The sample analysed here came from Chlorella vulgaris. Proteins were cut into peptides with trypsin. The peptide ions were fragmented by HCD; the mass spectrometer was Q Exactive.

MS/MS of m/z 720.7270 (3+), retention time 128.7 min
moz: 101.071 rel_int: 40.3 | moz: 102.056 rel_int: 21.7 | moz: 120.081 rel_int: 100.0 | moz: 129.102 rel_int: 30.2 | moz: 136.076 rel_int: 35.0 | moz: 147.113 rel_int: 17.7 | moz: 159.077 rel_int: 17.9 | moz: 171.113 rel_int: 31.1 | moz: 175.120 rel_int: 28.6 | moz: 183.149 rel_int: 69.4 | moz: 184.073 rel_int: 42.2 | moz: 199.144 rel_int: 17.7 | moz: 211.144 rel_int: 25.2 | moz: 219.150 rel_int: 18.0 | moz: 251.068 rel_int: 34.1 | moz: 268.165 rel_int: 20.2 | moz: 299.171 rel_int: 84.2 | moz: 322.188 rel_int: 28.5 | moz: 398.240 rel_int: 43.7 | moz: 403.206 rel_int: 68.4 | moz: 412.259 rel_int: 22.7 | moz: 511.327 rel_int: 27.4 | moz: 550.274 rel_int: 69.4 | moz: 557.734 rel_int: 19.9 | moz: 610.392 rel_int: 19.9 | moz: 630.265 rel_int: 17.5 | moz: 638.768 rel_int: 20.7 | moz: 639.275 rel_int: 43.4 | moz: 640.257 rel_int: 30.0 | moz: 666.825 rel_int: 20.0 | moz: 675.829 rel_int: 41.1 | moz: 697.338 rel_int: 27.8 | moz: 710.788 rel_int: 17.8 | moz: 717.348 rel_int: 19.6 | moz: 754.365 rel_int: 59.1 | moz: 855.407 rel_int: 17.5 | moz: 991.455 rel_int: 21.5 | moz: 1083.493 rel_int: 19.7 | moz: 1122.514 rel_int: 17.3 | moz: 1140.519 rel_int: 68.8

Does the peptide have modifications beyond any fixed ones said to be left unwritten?
Negative.

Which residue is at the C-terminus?
Arginine, written R.

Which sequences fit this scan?
IGQLVVVTPLGGGGGTGFFGGGGR (0.90)

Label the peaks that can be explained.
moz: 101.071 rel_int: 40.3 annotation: Imm-Q | moz: 102.056 rel_int: 21.7 annotation: ? | moz: 120.081 rel_int: 100.0 annotation: Imm-F | moz: 129.102 rel_int: 30.2 annotation: ? | moz: 136.076 rel_int: 35.0 annotation: ? | moz: 147.113 rel_int: 17.7 annotation: ? | moz: 159.077 rel_int: 17.9 annotation: int. GT | moz: 171.113 rel_int: 31.1 annotation: b2 | moz: 175.120 rel_int: 28.6 annotation: y1 | moz: 183.149 rel_int: 69.4 annotation: int. PL-CO | moz: 184.073 rel_int: 42.2 annotation: ? | moz: 199.144 rel_int: 17.7 annotation: int. VV | moz: 211.144 rel_int: 25.2 annotation: int. PL | moz: 219.150 rel_int: 18.0 annotation: ? | moz: 251.068 rel_int: 34.1 annotation: ? | moz: 268.165 rel_int: 20.2 annotation: int. PLG | moz: 299.171 rel_int: 84.2 annotation: b3 | moz: 322.188 rel_int: 28.5 annotation: ? | moz: 398.240 rel_int: 43.7 annotation: int. GQLV | moz: 403.206 rel_int: 68.4 annotation: y5 | moz: 412.259 rel_int: 22.7 annotation: b4 | moz: 511.327 rel_int: 27.4 annotation: b5 | moz: 550.274 rel_int: 69.4 annotation: y6 | moz: 557.734 rel_int: 19.9 annotation: ? | moz: 610.392 rel_int: 19.9 annotation: b6 | moz: 630.265 rel_int: 17.5 annotation: ? | moz: 638.768 rel_int: 20.7 annotation: ? | moz: 639.275 rel_int: 43.4 annotation: ? | moz: 640.257 rel_int: 30.0 annotation: ? | moz: 666.825 rel_int: 20.0 annotation: y16-H2O²⁺ | moz: 675.829 rel_int: 41.1 annotation: y16²⁺ | moz: 697.338 rel_int: 27.8 annotation: y7 | moz: 710.788 rel_int: 17.8 annotation: ? | moz: 717.348 rel_int: 19.6 annotation: y17-H2O²⁺ | moz: 754.365 rel_int: 59.1 annotation: y8 | moz: 855.407 rel_int: 17.5 annotation: y9 | moz: 991.455 rel_int: 21.5 annotation: ? | moz: 1083.493 rel_int: 19.7 annotation: y13 | moz: 1122.514 rel_int: 17.3 annotation: y14-H2O | moz: 1140.519 rel_int: 68.8 annotation: y14

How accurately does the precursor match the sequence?
The theoretical m/z is 720.7235, which gives an error of +4.8 ppm.

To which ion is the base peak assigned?
What appears at m/z 120.081 is Imm-F, namely the immonium ion of phenylalanine.

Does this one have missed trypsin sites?
The peptide contains none.

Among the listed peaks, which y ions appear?
y1, y5, y6, y7, y8, y9, y13, y14 and y16.